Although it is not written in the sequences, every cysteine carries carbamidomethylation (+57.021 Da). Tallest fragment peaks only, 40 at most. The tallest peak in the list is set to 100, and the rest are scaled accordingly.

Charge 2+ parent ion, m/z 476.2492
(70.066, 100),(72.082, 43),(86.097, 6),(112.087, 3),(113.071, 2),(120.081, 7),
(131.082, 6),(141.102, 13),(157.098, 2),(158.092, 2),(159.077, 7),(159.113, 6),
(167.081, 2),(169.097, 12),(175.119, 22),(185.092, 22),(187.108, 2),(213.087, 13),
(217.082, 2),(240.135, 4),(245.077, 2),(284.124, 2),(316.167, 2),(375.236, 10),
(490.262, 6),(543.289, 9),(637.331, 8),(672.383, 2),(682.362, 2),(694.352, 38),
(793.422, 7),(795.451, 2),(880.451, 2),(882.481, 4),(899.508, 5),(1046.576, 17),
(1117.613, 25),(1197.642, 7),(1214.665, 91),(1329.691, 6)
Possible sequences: {"ASVGFDSLR": "99%"}
Mods: none
Mass error: +1.8 ppm
Matched intensity: 32%
Bonds covered: 7 of 8
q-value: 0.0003
From protein: Aspartokinase (ask1, A0ABY3Z3I3)
Location: 332-340
Taxon: Streptomyces rimosus
Precursor neutral mass: 950.484 Da
Marked peaks:
(70.066, 100) n/a,(72.082, 43) V immonium,(86.097, 6) L/I immonium,(112.087, 3) R-NH3 immonium,(113.071, 2) n/a,(120.081, 7) F immonium,
(131.082, 6) a2,(141.102, 13) n/a,(157.098, 2) n/a,(158.092, 2) y1-NH3,(159.077, 7) b2,(159.113, 6) n/a,
(167.081, 2) n/a,(169.097, 12) n/a,(175.119, 22) y1,(185.092, 22) n/a,(187.108, 2) n/a,(213.087, 13) n/a,
(217.082, 2) n/a,(240.135, 4) b3-H2O,(245.077, 2) n/a,(284.124, 2) n/a,(316.167, 2) n/a,(375.236, 10) y3,
(490.262, 6) y4,(543.289, 9) n/a,(637.331, 8) y5,(672.383, 2) n/a,(682.362, 2) n/a,(694.352, 38) y6,
(793.422, 7) y7,(795.451, 2) n/a,(880.451, 2) y8,(882.481, 4) n/a,(899.508, 5) n/a,(1046.576, 17) n/a,
(1117.613, 25) n/a,(1197.642, 7) n/a,(1214.665, 91) n/a,(1329.691, 6) n/a

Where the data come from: The specimen is from Streptomyces rimosus subsp. rimosus. Digested with trypsin. Instrument for these spectra: Q Exactive HF. Charge deconvolution was applied to those fragments whose charge was readable.